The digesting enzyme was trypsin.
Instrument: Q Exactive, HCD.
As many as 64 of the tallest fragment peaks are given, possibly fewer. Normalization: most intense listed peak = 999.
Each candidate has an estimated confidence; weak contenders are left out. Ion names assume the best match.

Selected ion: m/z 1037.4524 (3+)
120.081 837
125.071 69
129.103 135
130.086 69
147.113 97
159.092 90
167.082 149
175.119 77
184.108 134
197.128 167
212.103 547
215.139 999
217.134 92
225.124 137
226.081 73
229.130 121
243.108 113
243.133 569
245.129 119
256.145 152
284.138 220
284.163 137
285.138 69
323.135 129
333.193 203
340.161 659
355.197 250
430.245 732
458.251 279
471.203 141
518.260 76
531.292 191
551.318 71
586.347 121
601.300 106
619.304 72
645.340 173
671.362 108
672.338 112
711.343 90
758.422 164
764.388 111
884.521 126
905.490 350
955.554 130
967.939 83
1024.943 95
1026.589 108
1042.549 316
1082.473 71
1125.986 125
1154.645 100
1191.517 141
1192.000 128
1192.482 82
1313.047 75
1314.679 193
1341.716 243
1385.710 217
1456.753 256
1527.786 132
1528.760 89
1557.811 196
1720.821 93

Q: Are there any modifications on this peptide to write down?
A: Yes: carbamidomethylation on C11.

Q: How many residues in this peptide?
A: It has 26 residues.

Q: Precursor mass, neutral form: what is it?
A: M = (m/z − 1.00728) × 3 = 3109.335 Da.

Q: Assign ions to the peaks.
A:
147.11: y(1) +K
333.19: y(2) +W
430.25: y(3) +P
531.29: y(4) +T
645.34: y(5) +N
758.42: y(6) +L
905.49: y(7) +F
1042.55: y(8) +H
1341.72: y(11) +GNK
671.36: y(11)++
1456.75: y(12) +D
1527.79: y(13) +A
764.39: y(13)++
1024.94: y(17)++
1082.47: y(18)++ +D
1125.99: y(19)++ +S
1191.52: y(20)++ +M
243.13: b(2) +EI
601.30: b(5) +FPN
129.10: y(1)-H2O
130.09: y(1)-NH3
225.12: b(2)-H2O
711.34: b(6)-H2O
215.14: a(2)
184.11: int PN-CO
212.10: int PN
217.13: int FP-CO
243.11: int NQ
245.13: int FP
256.15: int PW-CO
284.14: int PW
285.14: int HF
340.16: int PNQ
471.20: int PNQM
120.08: imm F
159.09: imm W

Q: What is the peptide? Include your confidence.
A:
* EIFPNQMSDDC(cam)MDADGNKHFLNTPWK (0.99)

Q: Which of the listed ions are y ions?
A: y1, y2, y3, y4, y5, y6, y7, y8, y11, y12, y13, y17, y18, y19 and y20.

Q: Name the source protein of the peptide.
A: Beta-microseminoprotein (Msmb, O08540), residues 28 to 53.

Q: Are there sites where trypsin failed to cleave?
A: Count: 1. Location: after K18.